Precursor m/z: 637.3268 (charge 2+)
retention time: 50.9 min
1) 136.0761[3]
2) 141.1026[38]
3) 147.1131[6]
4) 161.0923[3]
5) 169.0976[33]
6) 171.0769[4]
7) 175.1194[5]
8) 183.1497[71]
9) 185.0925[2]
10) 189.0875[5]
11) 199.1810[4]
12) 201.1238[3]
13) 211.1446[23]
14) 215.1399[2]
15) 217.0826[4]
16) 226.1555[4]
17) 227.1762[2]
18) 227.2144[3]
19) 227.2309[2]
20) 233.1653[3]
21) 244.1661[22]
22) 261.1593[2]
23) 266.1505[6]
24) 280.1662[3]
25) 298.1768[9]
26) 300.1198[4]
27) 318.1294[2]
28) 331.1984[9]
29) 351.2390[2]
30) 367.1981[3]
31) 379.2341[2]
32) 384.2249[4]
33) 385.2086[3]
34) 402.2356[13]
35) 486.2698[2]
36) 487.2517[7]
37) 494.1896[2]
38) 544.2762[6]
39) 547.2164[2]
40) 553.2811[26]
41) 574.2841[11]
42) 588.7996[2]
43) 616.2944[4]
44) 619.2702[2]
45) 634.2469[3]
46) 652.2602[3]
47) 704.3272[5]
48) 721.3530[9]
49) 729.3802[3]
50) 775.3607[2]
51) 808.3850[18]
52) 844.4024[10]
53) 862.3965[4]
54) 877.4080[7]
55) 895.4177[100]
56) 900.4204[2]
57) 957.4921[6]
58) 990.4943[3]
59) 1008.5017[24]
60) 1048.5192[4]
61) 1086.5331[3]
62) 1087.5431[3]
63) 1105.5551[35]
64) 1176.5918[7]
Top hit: PAPISSFGDASPK 0.99
Modifications: none | Formula: C57H88N14O19 | Calculated monoisotopic mass: 1272.6350 Da | Precursor mass error: +3.2 ppm | Matched intensity: 82% | Backbone bonds with an ion: 11 of 12 | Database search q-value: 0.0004 | Source protein: Reticulon (rtn4a, Q4G5W2) | Neutral mass: 1272.639 Da | Order not shown by the fragments: G8-D9
Labelled peaks: y1 at 147.1131, y2 at 244.1661, y3 at 331.1984, y4 at 402.2356, y6 at 574.2841, y7 at 721.3530, y8 at 808.3850, y9 at 895.4177, y10 at 1008.5017, y11 at 1105.5551, y11++ at 553.2811, y12 at 1176.5918, y12++ at 588.7996, b2 at 169.0976, b3 at 266.1505, b4 at 379.2341, y2-H2O at 226.1555, y4-H2O at 384.2249, y4-NH3 at 385.2086, y7-NH3 at 704.3272, y9-H2O at 877.4080, y10-H2O at 990.4943, y11-H2O at 1087.5431, y11-H2O++ at 544.2762, a2 at 141.1026, a4 at 351.2390, internal-PI-CO at 183.1497, internal-SP at 185.0925, internal-IS at 201.1238, internal-PI at 211.1446, internal-PIS-H2O at 280.1662, internal-PIS at 298.1768

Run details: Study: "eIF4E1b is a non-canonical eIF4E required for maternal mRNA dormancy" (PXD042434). The sample was prepared from Danio rerio. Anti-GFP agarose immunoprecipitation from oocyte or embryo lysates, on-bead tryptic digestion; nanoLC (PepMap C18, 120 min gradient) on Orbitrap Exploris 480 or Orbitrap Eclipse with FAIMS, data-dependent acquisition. Peptides were produced with trypsin as the protease. Precursor fragmentation: HCD.